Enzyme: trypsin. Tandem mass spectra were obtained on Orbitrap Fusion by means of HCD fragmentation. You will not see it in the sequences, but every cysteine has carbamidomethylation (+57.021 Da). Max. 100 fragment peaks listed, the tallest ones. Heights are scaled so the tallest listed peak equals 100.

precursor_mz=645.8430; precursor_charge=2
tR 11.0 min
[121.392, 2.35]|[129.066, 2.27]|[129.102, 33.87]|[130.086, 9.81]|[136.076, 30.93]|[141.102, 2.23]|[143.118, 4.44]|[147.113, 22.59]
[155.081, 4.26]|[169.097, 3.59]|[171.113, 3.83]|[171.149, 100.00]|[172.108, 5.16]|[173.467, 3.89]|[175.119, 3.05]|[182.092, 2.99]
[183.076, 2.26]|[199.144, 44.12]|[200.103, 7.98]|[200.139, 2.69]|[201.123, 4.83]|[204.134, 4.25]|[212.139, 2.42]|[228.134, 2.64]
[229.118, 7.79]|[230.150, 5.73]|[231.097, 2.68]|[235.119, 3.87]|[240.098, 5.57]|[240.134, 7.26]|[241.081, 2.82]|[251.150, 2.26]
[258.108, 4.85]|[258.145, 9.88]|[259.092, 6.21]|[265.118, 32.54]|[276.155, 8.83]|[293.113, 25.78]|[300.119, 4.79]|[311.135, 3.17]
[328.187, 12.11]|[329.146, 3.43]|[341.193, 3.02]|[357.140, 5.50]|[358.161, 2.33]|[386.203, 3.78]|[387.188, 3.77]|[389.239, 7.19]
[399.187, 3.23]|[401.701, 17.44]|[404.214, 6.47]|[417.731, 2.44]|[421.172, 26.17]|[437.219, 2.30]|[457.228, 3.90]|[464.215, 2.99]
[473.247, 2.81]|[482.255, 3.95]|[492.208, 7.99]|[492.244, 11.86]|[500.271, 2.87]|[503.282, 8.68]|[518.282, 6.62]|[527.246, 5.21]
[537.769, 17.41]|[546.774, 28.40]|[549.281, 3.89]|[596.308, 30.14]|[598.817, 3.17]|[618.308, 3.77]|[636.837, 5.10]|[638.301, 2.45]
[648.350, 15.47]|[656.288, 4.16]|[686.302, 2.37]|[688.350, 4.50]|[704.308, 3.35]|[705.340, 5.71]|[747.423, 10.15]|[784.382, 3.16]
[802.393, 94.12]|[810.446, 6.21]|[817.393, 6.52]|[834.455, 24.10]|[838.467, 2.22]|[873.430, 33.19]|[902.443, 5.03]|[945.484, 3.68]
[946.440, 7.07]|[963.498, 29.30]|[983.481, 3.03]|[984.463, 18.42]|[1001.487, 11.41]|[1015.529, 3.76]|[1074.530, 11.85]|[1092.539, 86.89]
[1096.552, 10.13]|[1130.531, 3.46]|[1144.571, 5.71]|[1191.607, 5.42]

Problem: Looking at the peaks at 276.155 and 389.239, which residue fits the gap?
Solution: gap=113.084; residue=leucine or isoleucine (L/I); residue mass=113.084

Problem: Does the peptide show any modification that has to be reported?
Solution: None to report.

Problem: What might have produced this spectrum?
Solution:
* VVEESTKELEK	0.99

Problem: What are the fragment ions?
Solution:
| m/z | ion |
|---|---|
| 147.113 | y1 +K |
| 276.155 | y2 +E |
| 389.239 | y3 +L |
| 518.282 | y4 +E |
| 747.423 | y6 +TK |
| 834.455 | y7 +S |
| 417.731 | y7++ |
| 963.498 | y8 +E |
| 482.255 | y8++ |
| 1092.539 | y9 +E |
| 546.774 | y9++ |
| 1191.607 | y10 +V |
| 596.308 | y10++ |
| 199.144 | b2 +VV |
| 328.187 | b3 +E |
| 457.228 | b4 +E |
| 902.443 | b8 |
| 1015.529 | b9 +L |
| 1144.571 | b10 +E |
| 129.102 | y1-H2O |
| 130.086 | y1-NH3 |
| 258.145 | y2-H2O |
| 500.271 | y4-H2O |
| 945.484 | y8-H2O |
| 473.247 | y8-H2O++ |
| 1074.530 | y9-H2O |
| 537.769 | y9-H2O++ |
| 171.149 | a2 |
| 636.837 | p-H2O++ |
| 201.123 | internal VE-CO |
| 212.139 | internal TK-H2O |
| 229.118 | internal VE |
| 230.150 | internal TK |
| 231.097 | internal EE-CO |
| 241.081 | internal EE-H2O |
| 259.092 | internal EE |
| 358.161 | internal VEE |

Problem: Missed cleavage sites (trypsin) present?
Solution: 1 missed, following K7.